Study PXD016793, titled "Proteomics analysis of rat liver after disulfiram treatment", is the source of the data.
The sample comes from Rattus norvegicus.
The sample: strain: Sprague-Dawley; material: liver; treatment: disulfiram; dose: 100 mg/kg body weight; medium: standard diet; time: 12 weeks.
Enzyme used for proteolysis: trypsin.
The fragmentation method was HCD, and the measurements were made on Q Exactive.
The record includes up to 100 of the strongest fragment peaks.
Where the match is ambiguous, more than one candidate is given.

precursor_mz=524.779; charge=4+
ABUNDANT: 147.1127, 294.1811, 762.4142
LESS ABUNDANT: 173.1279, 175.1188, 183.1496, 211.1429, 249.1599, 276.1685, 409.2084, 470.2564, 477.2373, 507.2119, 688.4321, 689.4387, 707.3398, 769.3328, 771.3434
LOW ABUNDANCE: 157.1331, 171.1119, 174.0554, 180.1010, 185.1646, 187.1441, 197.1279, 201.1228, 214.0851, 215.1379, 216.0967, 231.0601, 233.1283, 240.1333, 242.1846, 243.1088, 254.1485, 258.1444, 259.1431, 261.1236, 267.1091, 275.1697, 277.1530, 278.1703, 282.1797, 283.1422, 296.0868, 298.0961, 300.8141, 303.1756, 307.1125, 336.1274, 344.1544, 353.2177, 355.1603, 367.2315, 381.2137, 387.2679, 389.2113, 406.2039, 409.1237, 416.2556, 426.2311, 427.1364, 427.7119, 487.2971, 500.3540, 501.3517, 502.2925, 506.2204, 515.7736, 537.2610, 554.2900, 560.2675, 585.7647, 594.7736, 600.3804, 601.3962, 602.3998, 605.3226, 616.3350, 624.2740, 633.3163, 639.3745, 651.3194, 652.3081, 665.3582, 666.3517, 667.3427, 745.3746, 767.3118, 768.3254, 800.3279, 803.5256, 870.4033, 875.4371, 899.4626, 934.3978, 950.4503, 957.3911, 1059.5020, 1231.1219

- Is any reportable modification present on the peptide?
  Yes, the following: carbamidomethylation on C10.

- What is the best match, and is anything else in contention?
  IKPITNQIEC(cam)HPYLNQK (confidence 99%)

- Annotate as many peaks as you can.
  147.1127: y1
275.1697: y2
389.2113: y3
502.2925: y4
665.3582: y5
762.4142: y6
899.4626: y7
1059.5020: y8
594.7736: y9²⁺
651.3194: y10²⁺
477.2373: y11³⁺
242.1846: b2
258.1444: y2-NH3
745.3746: y6-NH3
585.7647: y9-H2O²⁺
Looks chimeric with: HEKEDGAISTIVLR [z=3] - y1 175.1188, b2 267.1091, y3 387.2679, y4 500.3540, y5 601.3962, y6 688.4321